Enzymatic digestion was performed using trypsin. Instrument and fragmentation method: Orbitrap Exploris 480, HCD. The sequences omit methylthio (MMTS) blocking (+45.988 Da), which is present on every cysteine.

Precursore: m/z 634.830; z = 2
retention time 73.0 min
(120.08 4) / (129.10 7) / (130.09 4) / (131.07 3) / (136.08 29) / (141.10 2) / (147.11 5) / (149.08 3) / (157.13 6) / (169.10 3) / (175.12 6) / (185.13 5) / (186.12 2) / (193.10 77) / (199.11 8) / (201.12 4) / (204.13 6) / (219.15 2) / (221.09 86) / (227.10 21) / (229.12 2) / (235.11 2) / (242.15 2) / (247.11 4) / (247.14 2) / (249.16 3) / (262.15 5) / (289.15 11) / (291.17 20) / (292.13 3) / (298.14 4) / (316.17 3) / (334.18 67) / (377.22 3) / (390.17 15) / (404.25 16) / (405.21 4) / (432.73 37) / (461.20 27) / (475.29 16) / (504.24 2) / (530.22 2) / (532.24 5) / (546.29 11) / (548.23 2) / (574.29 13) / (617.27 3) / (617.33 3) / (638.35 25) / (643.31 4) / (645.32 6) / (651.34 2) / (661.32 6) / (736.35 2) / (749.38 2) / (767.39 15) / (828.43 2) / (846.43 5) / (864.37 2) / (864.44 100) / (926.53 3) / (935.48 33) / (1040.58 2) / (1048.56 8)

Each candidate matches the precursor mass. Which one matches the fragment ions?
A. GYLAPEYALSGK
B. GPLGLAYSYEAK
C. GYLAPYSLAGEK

A = GYLAPEYALSGK. Matches (b and y ions) = 14 for A, 1 for B and 9 for C.

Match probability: 99%
Annotated peaks: y8 (864.44); b2 (221.09); a2 (193.10); b3 (334.18); y8++ (432.73); y9 (935.48); immonium Y (136.08); int. APEY (461.20); y6 (638.35); int. PE (227.10); y3 (291.17); y4 (404.25); y5 (475.29); int. PEY (390.17); y7 (767.39); int. PEYAL (574.29); y10 (1048.56); int. PE-CO (199.11); y1-H2O (129.10); int. LA-CO (157.13); y2 (204.13); int. PEYALS (661.32); int. LA (185.13); y1 (147.11); y8-H2O (846.43); b4 (405.21); y1-NH3 (130.09); int. APE (298.14); int. LS (201.12); int. AP (169.10); a4 (377.22); b3-H2O (316.17); int. AP-CO (141.10); int. YA (235.11); y7-H2O (749.38); y2-H2O (186.12)